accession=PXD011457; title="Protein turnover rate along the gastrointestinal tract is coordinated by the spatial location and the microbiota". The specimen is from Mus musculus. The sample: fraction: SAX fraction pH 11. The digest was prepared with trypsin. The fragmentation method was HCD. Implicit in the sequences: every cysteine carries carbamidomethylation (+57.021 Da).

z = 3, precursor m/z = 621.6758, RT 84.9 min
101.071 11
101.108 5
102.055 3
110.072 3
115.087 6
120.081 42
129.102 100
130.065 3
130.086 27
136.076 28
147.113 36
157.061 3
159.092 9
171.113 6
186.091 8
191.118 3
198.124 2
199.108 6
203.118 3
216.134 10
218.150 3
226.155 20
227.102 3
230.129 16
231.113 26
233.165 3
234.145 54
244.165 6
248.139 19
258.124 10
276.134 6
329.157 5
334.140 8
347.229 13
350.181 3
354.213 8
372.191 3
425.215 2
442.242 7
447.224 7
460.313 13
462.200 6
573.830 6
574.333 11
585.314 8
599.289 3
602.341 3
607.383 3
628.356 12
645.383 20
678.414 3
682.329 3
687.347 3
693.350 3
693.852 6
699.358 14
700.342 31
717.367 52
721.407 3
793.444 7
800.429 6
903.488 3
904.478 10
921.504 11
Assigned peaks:
y_1-H2O: 129.102
y_2: 234.145
b_6: 717.367
F immonium: 120.081
y_1: 147.113
b_6-NH3: 700.342
y_1-NH3: 130.086
internal-PK: 226.155
a_2: 248.139
b_6-H2O: 699.358
y_3: 347.229
y_4: 460.313
y_8: 921.504
a_1: 101.071
y_2-H2O: 216.134
b_2-H2O: 258.124
y_8-NH3: 904.478
internal-DAF: 334.140
internal-PKQ: 354.213
b_5-NH3: 585.314
internal-DAFL: 447.224
internal-LGRD: 442.242
y_7: 793.444
b_2: 276.134
y_10²⁺: 573.830
internal-QDAF: 462.200
internal-LG: 171.113
internal-GRD: 329.157
K immonium: 101.108
b_5: 602.341
b_12-H2O²⁺: 693.350
internal-PKQDAF: 687.347
y_8-H2O: 903.488
y_6: 678.414
b_6-H2O²⁺: 350.181
b_3-NH3: 372.191
y_5: 607.383
Top candidate: QFLGRDPKQDAFLLSK [99%]
PTMs: none | Elemental formula: C85H135N23O24 | Calculated monoisotopic mass: 1862.0050 Da | Error: +0.3 ppm | Bond coverage: 11 of 15 | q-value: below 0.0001 | Taxon: Mus musculus | Precursor neutral mass: 1862.006 Da | Order not shown by the fragments: Q1-F2, L3-R5, P7-K8